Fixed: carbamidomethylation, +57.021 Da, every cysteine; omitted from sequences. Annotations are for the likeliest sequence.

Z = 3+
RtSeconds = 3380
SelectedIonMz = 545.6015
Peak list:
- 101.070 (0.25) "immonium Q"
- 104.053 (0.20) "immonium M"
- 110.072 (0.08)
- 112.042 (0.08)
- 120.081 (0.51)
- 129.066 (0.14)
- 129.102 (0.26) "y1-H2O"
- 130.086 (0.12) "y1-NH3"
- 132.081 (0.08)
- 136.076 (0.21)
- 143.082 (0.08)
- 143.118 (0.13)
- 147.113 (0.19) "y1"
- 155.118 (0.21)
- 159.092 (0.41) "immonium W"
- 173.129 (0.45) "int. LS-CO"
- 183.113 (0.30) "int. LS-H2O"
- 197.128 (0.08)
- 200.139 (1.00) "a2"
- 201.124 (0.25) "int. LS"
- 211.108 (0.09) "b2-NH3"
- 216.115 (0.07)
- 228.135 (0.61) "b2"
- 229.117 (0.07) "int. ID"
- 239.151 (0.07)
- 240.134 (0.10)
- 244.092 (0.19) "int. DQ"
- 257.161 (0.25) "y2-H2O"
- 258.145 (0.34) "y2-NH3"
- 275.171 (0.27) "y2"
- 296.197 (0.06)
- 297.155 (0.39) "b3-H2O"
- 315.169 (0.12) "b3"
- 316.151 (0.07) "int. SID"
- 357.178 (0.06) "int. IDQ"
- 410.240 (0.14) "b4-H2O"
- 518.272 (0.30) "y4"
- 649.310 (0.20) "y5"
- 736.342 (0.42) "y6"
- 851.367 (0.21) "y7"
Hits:
* NLSIDQLDSMGWQK (confidence 0.99)
Elemental formula: C70H111N19O24S
Backbone bonds with an ion: 8 of 13
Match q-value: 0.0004
Protein: Oligopeptide ABC transporter substrate-bindingprotein (TPE_2092, S6A4N0)
Measured neutral mass: 1633.783 Da

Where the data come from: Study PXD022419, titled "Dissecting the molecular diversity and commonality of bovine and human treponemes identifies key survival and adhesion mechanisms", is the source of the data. The protein sample was treated with trypsin for digestion. Instrument: Q Exactive.